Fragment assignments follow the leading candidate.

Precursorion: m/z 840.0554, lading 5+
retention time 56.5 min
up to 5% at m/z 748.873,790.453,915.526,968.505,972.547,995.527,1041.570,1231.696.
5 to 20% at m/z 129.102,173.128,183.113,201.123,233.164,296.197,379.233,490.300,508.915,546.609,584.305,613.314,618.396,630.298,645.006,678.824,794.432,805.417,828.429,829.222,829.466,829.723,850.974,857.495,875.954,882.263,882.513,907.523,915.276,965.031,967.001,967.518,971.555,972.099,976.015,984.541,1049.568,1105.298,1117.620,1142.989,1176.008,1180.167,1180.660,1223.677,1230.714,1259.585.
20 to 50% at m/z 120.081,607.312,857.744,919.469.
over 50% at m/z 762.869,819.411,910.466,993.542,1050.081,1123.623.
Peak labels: 490.300 y5, 618.396 y6, 1117.620 y10, 1230.714 y11, 794.432 y14++, 850.974 y15++, 907.523 y16++, 965.031 y17++, 993.542 y18++, 1050.081 y19++, 1123.623 y20++, 1180.167 y21++, 1223.677 y22++, 1259.585 b12, 630.298 b12++, 678.824 b13++, 762.869 b15++, 508.915 b15+++, 819.411 b16++, 546.609 b16+++, 875.954 b17++, 584.305 b17+++, 919.469 b18++, 613.314 b18+++, 976.015 b19++, 129.102 y1-H2O, 971.555 y9-NH3, 984.541 y18-H2O++, 1041.570 y19-NH3++, 910.466 b18-H2O++, 967.001 b19-H2O++, 173.128 internal IS-CO, 183.113 internal IS-H2O, 201.123 internal IS, 379.233 internal PPAI, 120.081 imm. F, 1180.660 y21++ isotope
Proposed peptide: SGNEHRLGAHEAPPAIISIFLGDLLDEIIEQIEKGGTKK
Confidence: fairly confident, 90%
Mods: none | Mass error: +3.1 ppm | Explained intensity: 76% | Cleavages seen: 17 of 38 | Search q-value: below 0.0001 | Organism: Akkermansia muciniphila | Residues whose order the peaks leave open: S1-A12, P14-A15, D26-I28, E30-E33, G35-K39

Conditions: The sample under study is from Akkermansia muciniphila ATCC BAA-835. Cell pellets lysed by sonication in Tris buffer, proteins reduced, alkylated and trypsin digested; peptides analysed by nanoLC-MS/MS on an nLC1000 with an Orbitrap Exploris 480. Sample conditions: strain: MucT (ATCC BAA-835); material: cells; medium: basal medium; treatment: vehicle control; time: 21 h. The peptides result from digestion with trypsin. Data were collected with HCD fragmentation on Orbitrap Exploris 480.